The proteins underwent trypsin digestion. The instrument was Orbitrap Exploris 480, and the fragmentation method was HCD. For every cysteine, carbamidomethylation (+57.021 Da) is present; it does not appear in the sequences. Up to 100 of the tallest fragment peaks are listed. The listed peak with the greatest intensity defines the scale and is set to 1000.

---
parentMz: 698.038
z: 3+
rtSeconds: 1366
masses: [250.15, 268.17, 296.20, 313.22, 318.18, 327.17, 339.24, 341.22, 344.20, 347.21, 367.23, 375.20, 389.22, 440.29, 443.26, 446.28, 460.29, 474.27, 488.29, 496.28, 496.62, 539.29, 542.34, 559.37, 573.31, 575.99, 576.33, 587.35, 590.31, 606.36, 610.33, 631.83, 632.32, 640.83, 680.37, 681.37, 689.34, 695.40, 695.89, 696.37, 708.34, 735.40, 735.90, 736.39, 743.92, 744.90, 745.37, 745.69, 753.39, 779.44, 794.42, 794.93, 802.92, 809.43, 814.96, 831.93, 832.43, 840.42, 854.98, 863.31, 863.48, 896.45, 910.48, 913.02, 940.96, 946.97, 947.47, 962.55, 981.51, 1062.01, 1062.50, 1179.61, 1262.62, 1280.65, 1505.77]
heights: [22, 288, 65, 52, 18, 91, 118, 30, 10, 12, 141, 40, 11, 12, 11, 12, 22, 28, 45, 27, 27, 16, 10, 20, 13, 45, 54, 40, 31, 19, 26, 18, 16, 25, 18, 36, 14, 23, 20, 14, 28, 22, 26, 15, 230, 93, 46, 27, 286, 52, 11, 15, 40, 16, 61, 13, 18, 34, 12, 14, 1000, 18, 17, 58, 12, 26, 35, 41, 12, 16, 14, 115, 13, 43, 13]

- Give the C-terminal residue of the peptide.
  Lysine, symbol K.

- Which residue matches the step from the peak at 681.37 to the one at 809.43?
  The match is glutamine (Q): gap 128.06, residue mass 128.06.

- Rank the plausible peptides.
  LGAVFVPQTPTATQAAASHPK
How sure: highly likely

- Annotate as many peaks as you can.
  313.22 = a_4, 318.18 = int AVF, 327.17 = int PQT, 341.22 = b_4, 344.20 = int FVP, 375.20 = int GAVF, 443.26 = int VFVP, 460.29 = a_5, 488.29 = b_5, 539.29 = y_5, 587.35 = b_6, 590.31 = y_12++, 610.33 = y_6, 631.83 = y_13-H2O++, 632.32 = y_13-NH3++, 640.83 = y_13++, 681.37 = y_7, 753.39 = y_15++, 802.92 = y_16++, 809.43 = y_8, 910.48 = y_9, 981.51 = y_10, 1179.61 = y_12, 1280.65 = y_13, 1505.77 = y_15

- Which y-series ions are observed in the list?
  y5, y6, y7, y8, y9, y10, y12, y13, y15 and y16.

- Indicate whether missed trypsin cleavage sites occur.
  Missed sites: 0.

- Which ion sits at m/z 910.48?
  The ion observed at m/z 910.48 is y_9. It represents the last 9 residues (TQAAASHPK), charge 1+.

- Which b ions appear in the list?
  b4, b5 and b6.